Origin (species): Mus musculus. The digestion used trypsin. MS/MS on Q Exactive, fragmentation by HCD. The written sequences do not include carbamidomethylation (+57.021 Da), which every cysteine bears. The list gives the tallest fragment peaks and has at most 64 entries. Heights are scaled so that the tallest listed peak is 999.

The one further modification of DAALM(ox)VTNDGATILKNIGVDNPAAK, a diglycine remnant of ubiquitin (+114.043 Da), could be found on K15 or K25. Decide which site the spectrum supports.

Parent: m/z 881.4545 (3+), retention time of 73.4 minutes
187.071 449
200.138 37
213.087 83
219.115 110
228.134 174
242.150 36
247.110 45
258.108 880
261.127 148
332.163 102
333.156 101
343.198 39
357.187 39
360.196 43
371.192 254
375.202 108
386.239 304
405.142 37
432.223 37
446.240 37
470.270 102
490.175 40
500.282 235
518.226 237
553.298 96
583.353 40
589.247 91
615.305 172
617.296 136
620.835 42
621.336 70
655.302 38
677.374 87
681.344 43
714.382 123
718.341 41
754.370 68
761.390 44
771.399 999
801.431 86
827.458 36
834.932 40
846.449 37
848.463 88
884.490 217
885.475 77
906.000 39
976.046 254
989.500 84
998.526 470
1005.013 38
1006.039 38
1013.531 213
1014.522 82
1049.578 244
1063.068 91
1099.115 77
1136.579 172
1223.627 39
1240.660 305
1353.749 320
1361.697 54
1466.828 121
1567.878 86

Site = K15; peptide = DAALM(ox)VTNDGATILK(gg)NIGVDNPAAK. The modification must be on K15, not on K25, to fit y4 at 386.239, y8 at 771.399 and y9 at 884.490.

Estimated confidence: 99%
Peak assignments:
ion	m/z
y4	386.239
y5 +N	500.282
y6 +D	615.305
y7 +V	714.382
y8 +G	771.399
y9 +I	884.490
y10 +N	998.526
y11 +K(gg)	1240.660
y11 2+	620.835
y12 +L	1353.749
y12 2+	677.374
y13 +I	1466.828
y14 +T	1567.878
y16 2+ +GA	848.463
y19 2+ +TND	1013.531
y20 2+ +V	1063.068
y21 2+ +M(ox)	1136.579
b2 +DA	187.071
b3 +A	258.108
b4 +L	371.192
b5 +M(ox)	518.226
b6 +V	617.296
b7 +T	718.341
b19 2+	1014.522
y2-H2O	200.138
y8-NH3	754.370
y11-NH3	1223.627
y19-NH3 2+	1005.013
b6-CH4SO	553.298
a4	343.198
internal M(ox)V-CO	219.115
internal NI	228.134
internal M(ox)V	247.110
internal LM(ox)	261.127
internal ALM(ox)	332.163
internal K(gg)N	357.187
internal LM(ox)V	360.196
internal LK(gg)N	470.270
internal ILK(gg)N	583.353